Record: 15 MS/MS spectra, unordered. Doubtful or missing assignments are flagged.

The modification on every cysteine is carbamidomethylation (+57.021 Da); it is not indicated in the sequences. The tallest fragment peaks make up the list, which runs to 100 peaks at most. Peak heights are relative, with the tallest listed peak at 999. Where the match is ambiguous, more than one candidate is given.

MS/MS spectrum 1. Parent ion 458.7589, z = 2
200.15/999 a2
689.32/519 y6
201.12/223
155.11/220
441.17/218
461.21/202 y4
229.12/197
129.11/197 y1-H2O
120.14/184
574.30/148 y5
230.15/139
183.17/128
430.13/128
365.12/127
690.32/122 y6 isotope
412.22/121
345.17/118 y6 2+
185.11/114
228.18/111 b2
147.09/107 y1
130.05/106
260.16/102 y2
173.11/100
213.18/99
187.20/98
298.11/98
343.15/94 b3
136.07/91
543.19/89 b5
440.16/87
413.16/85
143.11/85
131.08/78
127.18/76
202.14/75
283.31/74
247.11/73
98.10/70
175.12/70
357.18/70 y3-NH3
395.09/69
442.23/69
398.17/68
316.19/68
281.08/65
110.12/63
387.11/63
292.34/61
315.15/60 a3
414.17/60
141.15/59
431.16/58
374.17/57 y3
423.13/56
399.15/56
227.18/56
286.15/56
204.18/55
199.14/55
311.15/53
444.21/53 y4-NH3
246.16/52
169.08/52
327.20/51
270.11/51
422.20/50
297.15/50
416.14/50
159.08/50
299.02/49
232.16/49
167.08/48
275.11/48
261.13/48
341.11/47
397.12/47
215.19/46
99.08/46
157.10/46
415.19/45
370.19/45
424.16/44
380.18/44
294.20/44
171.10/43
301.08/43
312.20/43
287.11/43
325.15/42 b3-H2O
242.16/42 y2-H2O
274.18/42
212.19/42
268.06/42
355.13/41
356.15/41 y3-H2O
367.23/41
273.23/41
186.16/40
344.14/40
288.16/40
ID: INN(deam)LSNIK
Confidence: possible
Could also be: IN(deam)NLSNIK - possible
Too few site-determining ions to place the modification firmly.

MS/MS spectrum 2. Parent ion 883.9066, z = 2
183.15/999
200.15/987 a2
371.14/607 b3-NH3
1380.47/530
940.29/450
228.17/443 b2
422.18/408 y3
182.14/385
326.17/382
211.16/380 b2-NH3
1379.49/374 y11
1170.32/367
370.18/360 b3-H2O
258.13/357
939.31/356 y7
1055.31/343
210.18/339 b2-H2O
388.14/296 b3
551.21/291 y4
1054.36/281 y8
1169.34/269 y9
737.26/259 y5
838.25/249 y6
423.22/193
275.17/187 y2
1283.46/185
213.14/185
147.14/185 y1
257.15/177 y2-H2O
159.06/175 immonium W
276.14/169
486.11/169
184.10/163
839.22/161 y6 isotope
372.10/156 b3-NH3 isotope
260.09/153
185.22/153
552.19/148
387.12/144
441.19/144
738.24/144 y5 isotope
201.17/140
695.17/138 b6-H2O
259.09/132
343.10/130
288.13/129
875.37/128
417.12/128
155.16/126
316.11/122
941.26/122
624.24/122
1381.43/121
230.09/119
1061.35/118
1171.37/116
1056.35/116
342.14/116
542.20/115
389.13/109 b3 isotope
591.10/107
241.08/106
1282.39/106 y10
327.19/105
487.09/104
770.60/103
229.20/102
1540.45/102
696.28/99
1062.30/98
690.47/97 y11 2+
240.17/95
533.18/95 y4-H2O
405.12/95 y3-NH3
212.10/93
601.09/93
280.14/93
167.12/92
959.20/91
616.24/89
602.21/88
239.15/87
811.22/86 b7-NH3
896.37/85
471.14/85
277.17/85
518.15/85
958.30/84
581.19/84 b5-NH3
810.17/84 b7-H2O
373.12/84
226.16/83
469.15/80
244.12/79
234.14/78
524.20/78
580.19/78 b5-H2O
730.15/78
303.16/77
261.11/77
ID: QVCPLDN(deam)TTWEFQK
Confidence: probable
Bond coverage: 12 of 13

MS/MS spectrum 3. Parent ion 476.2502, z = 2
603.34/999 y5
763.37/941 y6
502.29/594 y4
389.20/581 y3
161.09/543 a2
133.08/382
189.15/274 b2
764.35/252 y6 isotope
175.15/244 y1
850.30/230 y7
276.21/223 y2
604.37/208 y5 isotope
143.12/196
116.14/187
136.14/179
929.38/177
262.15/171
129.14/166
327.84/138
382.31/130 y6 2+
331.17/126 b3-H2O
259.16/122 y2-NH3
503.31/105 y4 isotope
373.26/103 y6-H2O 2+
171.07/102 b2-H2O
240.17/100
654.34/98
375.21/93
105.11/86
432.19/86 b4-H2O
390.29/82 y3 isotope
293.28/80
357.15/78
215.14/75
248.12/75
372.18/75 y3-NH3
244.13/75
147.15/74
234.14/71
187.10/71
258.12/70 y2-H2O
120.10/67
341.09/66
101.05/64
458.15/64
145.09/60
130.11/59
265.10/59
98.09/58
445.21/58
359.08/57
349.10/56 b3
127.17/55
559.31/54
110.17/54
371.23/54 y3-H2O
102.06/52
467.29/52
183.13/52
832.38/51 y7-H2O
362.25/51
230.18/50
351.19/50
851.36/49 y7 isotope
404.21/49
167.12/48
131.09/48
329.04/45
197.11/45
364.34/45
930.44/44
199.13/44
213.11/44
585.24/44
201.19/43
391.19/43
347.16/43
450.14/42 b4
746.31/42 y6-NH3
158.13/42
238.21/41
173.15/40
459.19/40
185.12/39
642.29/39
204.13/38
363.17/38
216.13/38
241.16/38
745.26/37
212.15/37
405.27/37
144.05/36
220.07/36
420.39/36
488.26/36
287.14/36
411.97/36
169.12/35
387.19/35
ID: TSCTIITR
Confidence: confident
Bond coverage: 7 of 7

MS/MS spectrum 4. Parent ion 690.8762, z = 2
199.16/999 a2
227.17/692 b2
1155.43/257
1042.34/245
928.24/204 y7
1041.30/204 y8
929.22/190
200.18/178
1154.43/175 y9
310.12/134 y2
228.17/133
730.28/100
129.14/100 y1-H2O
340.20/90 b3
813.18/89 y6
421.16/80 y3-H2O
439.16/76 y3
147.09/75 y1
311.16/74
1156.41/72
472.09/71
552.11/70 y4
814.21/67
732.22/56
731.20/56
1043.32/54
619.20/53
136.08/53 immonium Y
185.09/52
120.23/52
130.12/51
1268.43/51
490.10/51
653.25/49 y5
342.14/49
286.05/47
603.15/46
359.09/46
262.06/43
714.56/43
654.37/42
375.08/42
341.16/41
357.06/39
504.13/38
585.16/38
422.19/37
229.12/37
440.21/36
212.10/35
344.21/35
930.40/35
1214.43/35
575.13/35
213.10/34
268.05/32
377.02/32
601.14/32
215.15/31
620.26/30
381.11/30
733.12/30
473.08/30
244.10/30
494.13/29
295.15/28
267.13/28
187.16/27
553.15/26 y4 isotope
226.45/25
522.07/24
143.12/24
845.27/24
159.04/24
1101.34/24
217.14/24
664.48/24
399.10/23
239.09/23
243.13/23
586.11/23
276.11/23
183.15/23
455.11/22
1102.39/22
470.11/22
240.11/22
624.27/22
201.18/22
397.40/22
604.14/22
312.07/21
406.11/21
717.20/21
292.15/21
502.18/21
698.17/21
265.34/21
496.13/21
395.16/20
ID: ILLLDCTLEYK
Confidence: confident
Bond coverage: 9 of 10

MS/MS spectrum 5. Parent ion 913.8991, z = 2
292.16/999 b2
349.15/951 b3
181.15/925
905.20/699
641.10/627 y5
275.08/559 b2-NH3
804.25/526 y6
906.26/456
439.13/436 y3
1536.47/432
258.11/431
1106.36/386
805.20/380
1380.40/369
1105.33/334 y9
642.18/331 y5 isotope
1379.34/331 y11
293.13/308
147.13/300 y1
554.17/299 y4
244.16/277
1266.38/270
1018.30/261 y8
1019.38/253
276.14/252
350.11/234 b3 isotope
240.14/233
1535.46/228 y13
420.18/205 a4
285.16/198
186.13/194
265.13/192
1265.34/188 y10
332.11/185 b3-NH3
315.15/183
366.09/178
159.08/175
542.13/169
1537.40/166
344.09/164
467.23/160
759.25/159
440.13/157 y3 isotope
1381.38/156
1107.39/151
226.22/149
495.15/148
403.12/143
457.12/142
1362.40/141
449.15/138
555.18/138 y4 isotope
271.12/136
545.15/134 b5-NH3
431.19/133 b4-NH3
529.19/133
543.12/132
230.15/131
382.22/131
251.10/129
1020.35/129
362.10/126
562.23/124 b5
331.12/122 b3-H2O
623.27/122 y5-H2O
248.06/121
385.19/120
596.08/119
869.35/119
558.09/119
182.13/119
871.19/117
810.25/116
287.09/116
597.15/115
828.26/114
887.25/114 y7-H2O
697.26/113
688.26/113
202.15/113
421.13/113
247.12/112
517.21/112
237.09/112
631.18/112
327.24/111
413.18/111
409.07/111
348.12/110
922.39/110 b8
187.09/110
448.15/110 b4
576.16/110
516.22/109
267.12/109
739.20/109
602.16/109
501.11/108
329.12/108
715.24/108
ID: YQGVNCSLTYSDYEK
Confidence: confident
Bond coverage: 12 of 14

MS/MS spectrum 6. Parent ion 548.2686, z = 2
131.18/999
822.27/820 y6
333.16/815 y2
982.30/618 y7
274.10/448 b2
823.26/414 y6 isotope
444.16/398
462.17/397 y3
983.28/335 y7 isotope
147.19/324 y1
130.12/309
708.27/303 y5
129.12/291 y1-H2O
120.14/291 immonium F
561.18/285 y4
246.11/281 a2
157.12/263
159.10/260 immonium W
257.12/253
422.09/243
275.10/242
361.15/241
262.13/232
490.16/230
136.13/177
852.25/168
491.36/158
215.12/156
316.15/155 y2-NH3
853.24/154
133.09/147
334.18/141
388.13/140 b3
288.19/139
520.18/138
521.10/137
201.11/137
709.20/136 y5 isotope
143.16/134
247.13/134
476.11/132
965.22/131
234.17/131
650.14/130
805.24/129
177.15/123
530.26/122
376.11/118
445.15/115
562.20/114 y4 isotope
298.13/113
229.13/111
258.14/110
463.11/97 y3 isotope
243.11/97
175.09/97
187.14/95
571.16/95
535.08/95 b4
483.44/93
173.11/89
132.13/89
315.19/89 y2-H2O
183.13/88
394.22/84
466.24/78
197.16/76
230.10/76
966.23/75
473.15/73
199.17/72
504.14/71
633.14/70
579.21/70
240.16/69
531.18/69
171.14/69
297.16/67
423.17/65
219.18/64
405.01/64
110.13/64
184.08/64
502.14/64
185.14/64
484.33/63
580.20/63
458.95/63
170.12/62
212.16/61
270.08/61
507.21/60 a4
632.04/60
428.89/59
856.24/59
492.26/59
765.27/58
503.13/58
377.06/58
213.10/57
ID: LCNFVEWK
Confidence: confident
Bond coverage: 7 of 7

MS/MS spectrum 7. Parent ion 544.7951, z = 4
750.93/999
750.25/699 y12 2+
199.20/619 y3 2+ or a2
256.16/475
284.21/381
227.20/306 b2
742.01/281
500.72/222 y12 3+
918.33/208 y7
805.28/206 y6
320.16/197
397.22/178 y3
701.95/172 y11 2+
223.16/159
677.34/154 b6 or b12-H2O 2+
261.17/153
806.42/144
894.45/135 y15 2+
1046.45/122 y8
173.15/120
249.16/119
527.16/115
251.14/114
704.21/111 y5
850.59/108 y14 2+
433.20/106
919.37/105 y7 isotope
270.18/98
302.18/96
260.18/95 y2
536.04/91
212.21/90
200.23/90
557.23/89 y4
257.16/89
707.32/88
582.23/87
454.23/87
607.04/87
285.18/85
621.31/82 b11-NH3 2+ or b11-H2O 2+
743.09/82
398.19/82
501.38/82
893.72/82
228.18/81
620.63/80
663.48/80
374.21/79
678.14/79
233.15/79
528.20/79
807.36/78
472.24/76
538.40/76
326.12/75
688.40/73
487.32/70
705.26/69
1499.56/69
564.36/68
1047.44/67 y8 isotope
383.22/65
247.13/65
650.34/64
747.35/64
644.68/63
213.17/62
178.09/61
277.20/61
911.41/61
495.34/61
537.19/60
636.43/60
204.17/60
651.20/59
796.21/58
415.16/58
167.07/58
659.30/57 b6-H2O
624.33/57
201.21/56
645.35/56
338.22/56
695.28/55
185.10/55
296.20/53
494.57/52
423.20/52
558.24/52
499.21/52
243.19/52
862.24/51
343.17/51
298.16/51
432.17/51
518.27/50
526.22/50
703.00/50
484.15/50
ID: ILYSSIPNNQKLTFCHLK
Confidence: confident
Bond coverage: 12 of 17

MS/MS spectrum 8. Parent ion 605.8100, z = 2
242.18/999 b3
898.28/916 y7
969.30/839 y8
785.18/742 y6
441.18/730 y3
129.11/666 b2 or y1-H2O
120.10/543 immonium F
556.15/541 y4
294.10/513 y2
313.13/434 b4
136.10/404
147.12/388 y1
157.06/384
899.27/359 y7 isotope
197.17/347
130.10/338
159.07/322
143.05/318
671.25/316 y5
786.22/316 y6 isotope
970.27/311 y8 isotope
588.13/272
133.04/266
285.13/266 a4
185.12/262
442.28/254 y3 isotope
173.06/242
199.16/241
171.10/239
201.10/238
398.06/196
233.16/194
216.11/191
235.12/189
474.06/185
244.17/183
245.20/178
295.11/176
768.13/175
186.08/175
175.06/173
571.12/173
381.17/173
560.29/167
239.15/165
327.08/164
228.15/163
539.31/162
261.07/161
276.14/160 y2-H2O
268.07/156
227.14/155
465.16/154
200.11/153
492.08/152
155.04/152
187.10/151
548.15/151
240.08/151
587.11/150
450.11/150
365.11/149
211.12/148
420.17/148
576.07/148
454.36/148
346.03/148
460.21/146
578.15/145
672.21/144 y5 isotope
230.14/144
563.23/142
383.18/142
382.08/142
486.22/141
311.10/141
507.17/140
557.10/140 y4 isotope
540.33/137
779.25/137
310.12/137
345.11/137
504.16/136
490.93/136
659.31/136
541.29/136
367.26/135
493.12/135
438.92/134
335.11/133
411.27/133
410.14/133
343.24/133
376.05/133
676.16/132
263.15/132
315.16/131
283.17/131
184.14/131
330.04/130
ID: AGLALNDN(deam)FFK
Confidence: confident
Bond coverage: 8 of 10

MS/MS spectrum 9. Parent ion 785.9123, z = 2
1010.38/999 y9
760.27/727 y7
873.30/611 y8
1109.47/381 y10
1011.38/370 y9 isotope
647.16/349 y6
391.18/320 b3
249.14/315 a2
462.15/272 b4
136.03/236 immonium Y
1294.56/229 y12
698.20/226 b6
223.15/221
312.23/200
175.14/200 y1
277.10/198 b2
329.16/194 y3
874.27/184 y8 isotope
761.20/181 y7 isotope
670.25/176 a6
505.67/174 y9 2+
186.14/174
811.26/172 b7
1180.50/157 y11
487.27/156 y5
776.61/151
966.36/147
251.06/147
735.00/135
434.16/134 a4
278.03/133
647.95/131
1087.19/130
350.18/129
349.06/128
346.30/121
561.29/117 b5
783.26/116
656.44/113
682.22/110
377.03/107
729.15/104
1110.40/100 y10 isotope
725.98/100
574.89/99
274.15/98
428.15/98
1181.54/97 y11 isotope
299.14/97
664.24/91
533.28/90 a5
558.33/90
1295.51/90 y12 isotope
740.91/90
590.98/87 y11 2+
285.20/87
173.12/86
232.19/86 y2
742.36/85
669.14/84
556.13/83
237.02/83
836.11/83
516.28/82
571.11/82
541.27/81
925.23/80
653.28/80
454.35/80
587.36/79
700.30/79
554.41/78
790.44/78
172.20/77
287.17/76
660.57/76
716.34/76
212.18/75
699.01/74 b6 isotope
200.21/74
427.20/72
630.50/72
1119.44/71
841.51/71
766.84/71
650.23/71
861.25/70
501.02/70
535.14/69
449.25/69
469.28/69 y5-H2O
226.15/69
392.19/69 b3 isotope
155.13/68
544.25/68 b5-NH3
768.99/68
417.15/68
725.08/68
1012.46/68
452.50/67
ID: LYNAVHILCGTPGR
Confidence: confident
Bond coverage: 11 of 13

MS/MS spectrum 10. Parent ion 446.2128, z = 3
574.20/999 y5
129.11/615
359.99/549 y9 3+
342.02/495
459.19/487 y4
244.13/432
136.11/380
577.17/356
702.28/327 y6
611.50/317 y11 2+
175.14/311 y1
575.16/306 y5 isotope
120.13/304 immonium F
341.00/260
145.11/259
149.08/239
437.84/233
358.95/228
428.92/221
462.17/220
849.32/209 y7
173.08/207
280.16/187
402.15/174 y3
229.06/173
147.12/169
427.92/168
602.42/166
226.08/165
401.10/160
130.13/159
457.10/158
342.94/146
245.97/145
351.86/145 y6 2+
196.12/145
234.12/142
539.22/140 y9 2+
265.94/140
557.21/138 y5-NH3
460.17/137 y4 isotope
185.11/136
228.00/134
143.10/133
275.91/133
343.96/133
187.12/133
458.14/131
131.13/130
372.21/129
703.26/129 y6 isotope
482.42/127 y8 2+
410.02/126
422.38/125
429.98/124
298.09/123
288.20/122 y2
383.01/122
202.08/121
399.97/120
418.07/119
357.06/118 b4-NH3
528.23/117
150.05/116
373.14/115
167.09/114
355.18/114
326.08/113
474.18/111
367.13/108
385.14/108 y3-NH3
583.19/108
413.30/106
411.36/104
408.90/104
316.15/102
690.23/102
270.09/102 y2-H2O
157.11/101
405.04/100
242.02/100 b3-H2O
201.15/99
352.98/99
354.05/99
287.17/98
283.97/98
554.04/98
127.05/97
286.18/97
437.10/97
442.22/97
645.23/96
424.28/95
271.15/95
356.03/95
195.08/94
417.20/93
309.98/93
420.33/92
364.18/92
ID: N(deam)GSNNFKN(deam)GNIR
Confidence: probable
Bond coverage: 10 of 11

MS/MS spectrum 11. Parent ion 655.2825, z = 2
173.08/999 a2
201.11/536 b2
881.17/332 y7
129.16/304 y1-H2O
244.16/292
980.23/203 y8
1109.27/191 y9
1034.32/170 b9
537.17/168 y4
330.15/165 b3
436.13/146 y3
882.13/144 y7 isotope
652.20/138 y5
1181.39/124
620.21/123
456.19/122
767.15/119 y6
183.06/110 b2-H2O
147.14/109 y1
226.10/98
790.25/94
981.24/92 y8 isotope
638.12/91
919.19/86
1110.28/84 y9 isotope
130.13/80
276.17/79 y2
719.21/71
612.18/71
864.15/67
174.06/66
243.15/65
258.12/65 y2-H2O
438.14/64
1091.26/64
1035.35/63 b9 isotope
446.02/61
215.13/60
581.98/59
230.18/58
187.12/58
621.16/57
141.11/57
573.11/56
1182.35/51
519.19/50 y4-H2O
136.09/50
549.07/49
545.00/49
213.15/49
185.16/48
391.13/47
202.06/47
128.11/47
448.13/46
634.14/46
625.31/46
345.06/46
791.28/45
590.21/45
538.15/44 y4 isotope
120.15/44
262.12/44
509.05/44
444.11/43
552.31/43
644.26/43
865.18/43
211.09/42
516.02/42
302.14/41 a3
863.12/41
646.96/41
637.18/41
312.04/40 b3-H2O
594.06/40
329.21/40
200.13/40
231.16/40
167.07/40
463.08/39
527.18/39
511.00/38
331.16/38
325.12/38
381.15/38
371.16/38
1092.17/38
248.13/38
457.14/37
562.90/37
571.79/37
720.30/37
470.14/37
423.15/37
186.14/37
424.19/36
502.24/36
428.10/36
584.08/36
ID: SLEVNDDTCEK
Confidence: confident
Bond coverage: 9 of 10

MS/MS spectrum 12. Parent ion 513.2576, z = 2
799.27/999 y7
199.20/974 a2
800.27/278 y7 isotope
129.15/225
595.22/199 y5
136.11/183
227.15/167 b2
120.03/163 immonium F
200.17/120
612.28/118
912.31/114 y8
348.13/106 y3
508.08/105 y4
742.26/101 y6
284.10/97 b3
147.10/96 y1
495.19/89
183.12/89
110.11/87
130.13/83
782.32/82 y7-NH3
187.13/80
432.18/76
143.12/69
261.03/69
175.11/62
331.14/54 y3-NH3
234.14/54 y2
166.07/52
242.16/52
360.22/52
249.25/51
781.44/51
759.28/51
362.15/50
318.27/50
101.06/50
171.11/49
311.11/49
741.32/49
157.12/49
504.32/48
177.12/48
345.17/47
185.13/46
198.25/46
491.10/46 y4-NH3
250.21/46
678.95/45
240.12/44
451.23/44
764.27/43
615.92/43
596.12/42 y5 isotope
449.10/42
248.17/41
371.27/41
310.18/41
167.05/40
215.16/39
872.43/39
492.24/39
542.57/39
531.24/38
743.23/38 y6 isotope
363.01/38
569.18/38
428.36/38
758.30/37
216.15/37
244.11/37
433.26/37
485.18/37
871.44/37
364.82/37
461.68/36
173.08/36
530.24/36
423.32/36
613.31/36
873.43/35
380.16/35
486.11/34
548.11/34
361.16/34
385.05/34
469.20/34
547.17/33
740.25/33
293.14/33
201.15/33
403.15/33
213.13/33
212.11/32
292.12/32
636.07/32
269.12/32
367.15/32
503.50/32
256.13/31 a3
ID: LIGFSCNSK
Confidence: confident
Bond coverage: 8 of 8

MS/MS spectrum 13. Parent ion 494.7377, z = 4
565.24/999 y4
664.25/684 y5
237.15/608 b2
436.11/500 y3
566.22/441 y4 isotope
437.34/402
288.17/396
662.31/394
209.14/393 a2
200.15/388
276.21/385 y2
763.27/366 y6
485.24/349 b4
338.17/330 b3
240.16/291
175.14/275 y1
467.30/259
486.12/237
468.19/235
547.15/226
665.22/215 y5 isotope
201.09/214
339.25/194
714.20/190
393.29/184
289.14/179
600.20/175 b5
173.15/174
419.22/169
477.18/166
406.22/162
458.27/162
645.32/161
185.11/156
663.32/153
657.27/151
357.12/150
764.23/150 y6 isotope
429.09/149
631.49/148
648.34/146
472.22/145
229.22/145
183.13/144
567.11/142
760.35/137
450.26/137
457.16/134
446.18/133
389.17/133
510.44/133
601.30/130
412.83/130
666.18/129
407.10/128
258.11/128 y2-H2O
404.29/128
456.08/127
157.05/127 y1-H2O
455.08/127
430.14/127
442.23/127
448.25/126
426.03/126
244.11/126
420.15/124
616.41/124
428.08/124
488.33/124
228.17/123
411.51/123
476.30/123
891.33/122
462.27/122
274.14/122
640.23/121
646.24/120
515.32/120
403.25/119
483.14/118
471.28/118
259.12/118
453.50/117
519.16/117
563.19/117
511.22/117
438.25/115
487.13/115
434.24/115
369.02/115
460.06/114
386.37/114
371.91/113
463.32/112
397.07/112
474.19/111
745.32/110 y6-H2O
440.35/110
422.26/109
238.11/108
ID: HVTFDNNQEKVVECTR
Confidence: confident
Bond coverage: 10 of 15

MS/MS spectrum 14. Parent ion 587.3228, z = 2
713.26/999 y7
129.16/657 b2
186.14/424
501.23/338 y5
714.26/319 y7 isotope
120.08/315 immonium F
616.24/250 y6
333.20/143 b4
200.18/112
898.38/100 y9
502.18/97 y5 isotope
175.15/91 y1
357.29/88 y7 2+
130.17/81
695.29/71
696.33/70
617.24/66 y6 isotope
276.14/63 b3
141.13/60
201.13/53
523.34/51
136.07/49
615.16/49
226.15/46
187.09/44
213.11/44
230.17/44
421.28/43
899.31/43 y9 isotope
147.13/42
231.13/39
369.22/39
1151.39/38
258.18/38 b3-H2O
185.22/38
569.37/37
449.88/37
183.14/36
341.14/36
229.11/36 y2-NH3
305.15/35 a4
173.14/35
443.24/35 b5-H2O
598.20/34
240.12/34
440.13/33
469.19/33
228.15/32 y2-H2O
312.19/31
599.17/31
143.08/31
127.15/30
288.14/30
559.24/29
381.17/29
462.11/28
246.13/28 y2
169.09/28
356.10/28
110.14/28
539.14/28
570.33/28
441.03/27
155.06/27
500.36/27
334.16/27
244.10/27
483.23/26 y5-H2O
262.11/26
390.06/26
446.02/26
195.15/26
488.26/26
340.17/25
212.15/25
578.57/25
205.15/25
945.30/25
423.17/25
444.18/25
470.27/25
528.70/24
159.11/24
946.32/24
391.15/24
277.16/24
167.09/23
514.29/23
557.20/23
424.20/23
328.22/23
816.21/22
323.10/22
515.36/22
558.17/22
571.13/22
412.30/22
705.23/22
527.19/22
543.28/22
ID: GAFGKPN(deam)GVVAR
Confidence: confident
Bond coverage: 8 of 11

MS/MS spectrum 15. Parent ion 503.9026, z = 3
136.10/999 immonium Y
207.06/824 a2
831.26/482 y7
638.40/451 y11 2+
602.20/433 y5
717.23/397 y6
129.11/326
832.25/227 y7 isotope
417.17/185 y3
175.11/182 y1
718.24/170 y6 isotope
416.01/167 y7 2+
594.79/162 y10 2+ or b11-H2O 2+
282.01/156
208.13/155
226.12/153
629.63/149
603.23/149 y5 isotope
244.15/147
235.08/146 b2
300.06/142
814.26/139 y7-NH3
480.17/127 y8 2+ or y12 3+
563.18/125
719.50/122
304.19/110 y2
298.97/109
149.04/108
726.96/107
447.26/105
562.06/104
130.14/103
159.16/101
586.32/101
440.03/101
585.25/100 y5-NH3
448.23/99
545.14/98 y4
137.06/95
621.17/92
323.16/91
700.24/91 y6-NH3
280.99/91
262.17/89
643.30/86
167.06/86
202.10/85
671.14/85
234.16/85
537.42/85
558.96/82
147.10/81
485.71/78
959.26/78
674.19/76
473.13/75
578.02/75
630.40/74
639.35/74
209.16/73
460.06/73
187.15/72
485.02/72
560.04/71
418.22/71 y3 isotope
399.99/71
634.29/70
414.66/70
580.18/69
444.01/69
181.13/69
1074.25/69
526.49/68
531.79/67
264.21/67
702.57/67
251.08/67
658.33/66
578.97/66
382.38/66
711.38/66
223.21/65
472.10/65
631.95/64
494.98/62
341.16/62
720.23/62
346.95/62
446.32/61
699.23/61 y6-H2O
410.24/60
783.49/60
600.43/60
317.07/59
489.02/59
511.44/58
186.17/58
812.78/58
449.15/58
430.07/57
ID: AYSNDKNN(deam)GQIER
Confidence: probable
Could also be: AYSNDKNNGQ(deam)IER - unlikely
Too few site-determining ions to place the modification firmly.
Bond coverage: 8 of 12

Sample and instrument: The sample is from Plasmodium berghei anka. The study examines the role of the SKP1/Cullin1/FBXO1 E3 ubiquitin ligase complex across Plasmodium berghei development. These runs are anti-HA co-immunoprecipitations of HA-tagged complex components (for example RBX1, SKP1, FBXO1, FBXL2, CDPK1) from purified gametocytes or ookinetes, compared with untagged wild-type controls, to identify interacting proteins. Formaldehyde-fixed parasites lysed in RIPA, anti-HA magnetic bead immunoprecipitation, on-bead urea reduction/alkylation and trypsin digestion, C18 desalting; nanoLC-ESI-MS/MS DDA on Q Exactive Plus or Orbitrap Fusion Lumos, 90 min C18 gradient. Fragment masses are of low resolution, good to about 0.5 m/z.